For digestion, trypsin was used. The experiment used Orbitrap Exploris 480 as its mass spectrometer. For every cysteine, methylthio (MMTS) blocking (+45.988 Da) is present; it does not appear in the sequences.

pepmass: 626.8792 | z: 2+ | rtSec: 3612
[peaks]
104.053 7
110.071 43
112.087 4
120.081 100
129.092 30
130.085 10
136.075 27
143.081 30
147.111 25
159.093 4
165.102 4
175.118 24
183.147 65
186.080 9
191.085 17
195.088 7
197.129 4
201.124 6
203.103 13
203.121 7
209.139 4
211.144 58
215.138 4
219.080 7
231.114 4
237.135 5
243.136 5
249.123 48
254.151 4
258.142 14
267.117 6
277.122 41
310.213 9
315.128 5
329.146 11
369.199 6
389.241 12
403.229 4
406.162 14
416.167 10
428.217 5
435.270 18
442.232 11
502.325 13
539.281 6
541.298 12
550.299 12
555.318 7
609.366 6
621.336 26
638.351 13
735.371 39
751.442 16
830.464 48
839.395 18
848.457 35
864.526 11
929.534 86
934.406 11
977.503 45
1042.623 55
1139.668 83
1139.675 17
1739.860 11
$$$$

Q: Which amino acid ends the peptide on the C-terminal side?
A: K, that is, lysine.

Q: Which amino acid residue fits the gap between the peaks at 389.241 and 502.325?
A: Gap: 113.084 | Match: leucine or isoleucine (L/I) | Residue mass: 113.084

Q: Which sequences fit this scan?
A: {"IPLVDNVLIEK": "99%"}

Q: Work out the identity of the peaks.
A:
* 147.111 = y1
* 389.241 = y3
* 502.325 = y4
* 830.464 = y7
* 929.534 = y8
* 1042.623 = y9
* 1139.668 = y10
* 211.144 = b2
* 751.442 = b7
* 864.526 = b8
* 130.085 = y1-NH3
* 258.142 = y2-H2O
* 183.147 = a2
* 310.213 = PLV internal
* 329.146 = VDN internal
* 428.217 = VDNV internal
* 442.232 = LVDN internal
* 539.281 = PLVDN internal
* 638.351 = PLVDNV internal
Likely also present: FEELNADLFR [z=2] - y1 175.118, b3 406.162, y3 435.270, y4 550.299, y5 621.336, y8 977.503